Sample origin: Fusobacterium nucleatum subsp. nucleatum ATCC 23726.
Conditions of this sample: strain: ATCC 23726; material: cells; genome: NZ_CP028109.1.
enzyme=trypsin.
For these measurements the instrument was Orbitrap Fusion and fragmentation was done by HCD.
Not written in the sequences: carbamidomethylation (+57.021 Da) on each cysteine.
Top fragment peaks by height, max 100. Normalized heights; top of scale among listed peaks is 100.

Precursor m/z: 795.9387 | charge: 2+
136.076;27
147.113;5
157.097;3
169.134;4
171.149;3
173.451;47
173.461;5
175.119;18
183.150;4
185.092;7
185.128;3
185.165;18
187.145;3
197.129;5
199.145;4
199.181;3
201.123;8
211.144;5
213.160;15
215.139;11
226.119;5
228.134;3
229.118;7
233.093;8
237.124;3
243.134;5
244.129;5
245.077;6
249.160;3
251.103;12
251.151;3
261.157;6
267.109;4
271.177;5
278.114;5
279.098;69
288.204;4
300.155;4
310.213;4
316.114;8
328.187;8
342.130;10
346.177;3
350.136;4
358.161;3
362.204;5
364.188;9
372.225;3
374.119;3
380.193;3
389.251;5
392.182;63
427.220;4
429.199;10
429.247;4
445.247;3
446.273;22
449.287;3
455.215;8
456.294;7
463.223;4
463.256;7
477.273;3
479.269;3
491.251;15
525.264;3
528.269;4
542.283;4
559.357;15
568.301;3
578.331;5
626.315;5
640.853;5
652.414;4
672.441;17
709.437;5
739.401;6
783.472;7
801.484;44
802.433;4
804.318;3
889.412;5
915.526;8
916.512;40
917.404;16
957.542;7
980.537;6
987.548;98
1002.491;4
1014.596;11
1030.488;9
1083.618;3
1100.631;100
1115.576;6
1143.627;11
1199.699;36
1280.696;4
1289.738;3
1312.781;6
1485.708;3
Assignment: YDIVIADEILGTLR
How sure: 99%
Modified residues: none; Formula: C72H119N17O23; Error: -2.3 ppm; Intensity explained: 68%; Bond coverage: 12 of 13; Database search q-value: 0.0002; Source protein: Putative cob(I)yrinic acid a,c-diamide adenosyltransferase (cobO, D5RFR4); Position in protein: 98-111; Taxon: Fusobacterium nucleatum; Order not fixed by the main ion series: Y1-D2
Peaks accounted for:
- 136.076: imm(Y)
- 175.119: y1
- 185.128: internal IA
- 185.165: internal IV-CO
- 187.145: internal TL-CO
- 197.129: internal TL-H2O
- 201.123: internal DI-CO
- 213.160: internal IV
- 215.139: internal TL
- 229.118: internal DI
- 243.134: internal EI
- 245.077: internal DE
- 251.103: a2
- 271.177: y2-NH3
- 279.098: b2
- 288.204: y2
- 300.155: internal IAD
- 316.114: internal ADE
- 328.187: internal DIV
- 358.161: internal DEI
- 364.188: a3
- 372.225: y3-NH3
- 389.251: y3
- 392.182: b3
- 429.199: internal IADE
- 429.247: y4-NH3
- 446.273: y4
- 463.256: a4
- 491.251: b4
- 559.357: y5
- 672.441: y6
- 783.472: y7-H2O
- 801.484: y7
- 916.512: y8
- 987.548: y9
- 1100.631: y10
- 1199.699: y11
- 1312.781: y12